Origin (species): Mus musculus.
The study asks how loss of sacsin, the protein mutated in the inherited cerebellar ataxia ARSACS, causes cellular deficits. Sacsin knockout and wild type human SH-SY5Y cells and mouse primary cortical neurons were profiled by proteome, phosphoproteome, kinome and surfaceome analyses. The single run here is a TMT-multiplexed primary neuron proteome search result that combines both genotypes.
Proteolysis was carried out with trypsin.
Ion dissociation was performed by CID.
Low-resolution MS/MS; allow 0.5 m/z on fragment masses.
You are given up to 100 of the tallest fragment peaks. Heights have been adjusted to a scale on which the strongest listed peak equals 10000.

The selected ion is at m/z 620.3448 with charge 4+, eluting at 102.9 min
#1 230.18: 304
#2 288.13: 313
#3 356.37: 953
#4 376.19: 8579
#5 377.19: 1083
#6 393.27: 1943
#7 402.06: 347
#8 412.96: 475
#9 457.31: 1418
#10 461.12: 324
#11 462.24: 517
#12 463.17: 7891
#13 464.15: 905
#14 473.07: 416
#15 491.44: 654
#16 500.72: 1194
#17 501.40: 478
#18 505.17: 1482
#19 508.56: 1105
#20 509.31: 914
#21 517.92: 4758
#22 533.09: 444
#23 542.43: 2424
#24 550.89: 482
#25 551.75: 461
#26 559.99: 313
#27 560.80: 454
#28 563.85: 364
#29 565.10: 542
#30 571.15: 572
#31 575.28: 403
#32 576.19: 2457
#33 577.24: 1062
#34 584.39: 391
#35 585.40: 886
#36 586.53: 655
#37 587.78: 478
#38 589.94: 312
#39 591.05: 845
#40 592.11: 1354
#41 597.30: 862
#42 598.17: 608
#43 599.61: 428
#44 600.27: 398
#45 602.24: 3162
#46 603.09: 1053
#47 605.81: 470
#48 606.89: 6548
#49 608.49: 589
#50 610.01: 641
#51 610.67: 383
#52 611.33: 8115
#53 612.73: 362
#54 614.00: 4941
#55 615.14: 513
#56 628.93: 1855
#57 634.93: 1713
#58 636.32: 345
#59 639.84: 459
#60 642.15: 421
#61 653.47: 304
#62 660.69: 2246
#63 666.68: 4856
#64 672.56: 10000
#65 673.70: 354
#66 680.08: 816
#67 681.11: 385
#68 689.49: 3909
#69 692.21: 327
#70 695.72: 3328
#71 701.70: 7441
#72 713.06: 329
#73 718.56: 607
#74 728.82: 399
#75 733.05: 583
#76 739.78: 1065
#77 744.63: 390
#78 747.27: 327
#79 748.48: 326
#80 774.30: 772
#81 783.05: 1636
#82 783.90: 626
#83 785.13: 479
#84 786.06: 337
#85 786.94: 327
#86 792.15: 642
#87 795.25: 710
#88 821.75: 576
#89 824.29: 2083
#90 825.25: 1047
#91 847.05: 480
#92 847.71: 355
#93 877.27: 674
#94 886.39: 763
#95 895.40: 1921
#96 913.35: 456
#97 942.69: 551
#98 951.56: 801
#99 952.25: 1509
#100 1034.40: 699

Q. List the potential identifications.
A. [TMT6plex]-ITVELQSTEEETAELLSK[TMT6plex], probability 99%

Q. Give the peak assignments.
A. 376.19 -> y1 | 463.17 -> y2 | 606.89 -> b9-H2O++ | 689.49 -> y4 or y10++ | 576.19 -> y3 | 952.25 -> b15++ | 377.19 -> y1 isotope | 739.78 -> y11++ | 577.24 -> y3 isotope | 464.15 -> y2 isotope | 913.35 -> b6

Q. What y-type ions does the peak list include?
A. y1, y2, y3 and y11.

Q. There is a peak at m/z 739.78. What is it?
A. The ion y11++ accounts for m/z 739.78: the last 11 residues (TEEETAELLSK), charge 2+.

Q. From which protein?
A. Inositol polyphosphate 1-phosphatase (Inpp1, P49442), residues 92 to 109.